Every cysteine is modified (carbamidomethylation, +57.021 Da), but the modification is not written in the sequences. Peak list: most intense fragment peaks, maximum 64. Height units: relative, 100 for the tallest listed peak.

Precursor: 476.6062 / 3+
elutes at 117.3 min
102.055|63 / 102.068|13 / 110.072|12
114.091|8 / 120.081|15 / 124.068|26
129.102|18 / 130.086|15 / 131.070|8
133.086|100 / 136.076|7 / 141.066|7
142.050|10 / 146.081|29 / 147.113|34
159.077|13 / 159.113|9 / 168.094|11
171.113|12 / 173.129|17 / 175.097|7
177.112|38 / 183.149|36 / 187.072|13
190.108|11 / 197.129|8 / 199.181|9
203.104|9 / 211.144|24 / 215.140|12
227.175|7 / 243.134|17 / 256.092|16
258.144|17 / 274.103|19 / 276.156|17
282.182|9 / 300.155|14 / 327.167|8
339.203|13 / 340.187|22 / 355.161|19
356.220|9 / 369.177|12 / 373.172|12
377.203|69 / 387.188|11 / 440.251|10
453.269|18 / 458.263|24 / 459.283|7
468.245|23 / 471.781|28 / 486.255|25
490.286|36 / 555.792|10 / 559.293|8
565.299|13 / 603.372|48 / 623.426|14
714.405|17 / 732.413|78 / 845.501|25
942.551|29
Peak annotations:
y1: 147.113
y2: 276.156
y3: 377.203
y4: 490.286
y5: 603.372
y6: 732.413
y7: 845.501
y8: 942.551
y8++: 471.781
b2: 171.113
b3: 300.155
b4: 387.188
b5: 486.255
y1-H2O: 129.102
y1-NH3: 130.086
y2-H2O: 258.144
y6-H2O: 714.405
b4-H2O: 369.177
b5-H2O: 468.245
b6-H2O: 565.299
a5: 458.263
GE-CO internal: 159.077
PL-CO internal: 183.149
GE internal: 187.072
VP internal: 197.129
LI-CO internal: 199.181
PL internal: 211.144
IT internal: 215.140
LI internal: 227.175
LE internal: 243.134
GES-H2O internal: 256.092
GES internal: 274.103
PLE internal: 340.187
LEL internal: 356.220
GESV internal: 373.172
PLEL internal: 453.269
Imm-E: 102.055
Best match: IGESVPLELITEK
Assignment confidence: 99%
Mods: none
Chemical formula: C64H110N14O22
Share of listed intensity explained: 67%
Bonds covered: 11 of 12
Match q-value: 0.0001
Species: Saccharomyces cerevisiae
Order not shown by the fragments: I1-G2

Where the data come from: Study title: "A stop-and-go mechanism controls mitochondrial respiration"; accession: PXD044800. Organism: Saccharomyces cerevisiae. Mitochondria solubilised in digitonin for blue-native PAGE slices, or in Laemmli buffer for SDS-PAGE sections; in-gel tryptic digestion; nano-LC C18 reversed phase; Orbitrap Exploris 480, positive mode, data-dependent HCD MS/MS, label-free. Experimental condition: material: mitochondria. Cleaved with trypsin. The mass spectrometer used for acquisition was Orbitrap Exploris 480.